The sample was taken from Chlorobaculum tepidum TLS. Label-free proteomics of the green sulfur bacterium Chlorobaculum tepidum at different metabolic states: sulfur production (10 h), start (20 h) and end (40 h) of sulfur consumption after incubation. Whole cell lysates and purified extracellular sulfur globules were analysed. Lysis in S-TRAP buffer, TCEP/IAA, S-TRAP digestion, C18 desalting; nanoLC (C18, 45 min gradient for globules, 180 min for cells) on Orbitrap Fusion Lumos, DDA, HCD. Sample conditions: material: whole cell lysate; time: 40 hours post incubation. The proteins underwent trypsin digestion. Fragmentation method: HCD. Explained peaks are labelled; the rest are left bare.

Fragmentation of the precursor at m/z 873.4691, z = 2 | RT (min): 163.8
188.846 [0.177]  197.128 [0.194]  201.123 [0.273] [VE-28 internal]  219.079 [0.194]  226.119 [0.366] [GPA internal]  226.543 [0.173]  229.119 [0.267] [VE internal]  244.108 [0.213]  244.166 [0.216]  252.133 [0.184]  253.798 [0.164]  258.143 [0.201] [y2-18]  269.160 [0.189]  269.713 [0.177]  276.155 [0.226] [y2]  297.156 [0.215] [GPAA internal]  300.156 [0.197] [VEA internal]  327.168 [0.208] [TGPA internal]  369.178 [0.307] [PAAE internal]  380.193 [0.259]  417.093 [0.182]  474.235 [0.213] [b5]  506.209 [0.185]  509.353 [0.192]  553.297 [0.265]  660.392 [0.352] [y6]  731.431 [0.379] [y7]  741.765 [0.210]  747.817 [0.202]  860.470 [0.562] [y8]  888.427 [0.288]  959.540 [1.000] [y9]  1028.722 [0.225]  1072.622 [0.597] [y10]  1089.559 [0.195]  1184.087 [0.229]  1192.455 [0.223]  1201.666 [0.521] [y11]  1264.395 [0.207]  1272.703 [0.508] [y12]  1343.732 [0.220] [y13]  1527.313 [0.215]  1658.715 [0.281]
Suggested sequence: FTGPAAEIVEAGTLLEK
Confidence: very strong
Formula: C79H128N18O26
Theoretical neutral mass: 1744.9247 Da
Mass error: -0.6 ppm
Explained intensity: 56%
Protein: Multidrug resistance protein, AcrB/AcrD family (CT1287, Q8KCX0)
Position in protein: 1038-1054
Taxon: Chlorobaculum tepidum
Measured neutral mass: 1744.924 Da
Stretches of unproven order: F1-P4, G12-L15, E16-K17